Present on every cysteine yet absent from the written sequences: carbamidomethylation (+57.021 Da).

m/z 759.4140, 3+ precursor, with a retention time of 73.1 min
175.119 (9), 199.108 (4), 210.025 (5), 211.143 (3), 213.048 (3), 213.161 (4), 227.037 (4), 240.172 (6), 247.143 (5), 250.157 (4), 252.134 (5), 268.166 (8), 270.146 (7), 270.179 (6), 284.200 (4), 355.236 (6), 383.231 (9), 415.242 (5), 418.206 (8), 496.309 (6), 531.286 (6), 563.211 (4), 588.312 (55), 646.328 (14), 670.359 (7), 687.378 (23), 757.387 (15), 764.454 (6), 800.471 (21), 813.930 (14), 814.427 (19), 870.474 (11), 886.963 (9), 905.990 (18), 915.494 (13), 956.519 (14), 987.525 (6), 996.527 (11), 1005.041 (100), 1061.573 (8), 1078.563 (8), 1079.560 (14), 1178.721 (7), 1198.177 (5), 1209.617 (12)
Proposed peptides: unknown

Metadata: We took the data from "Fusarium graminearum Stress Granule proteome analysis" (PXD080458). Material from Fusarium graminearum was analysed. Protease: trypsin. MS used: Q Exactive.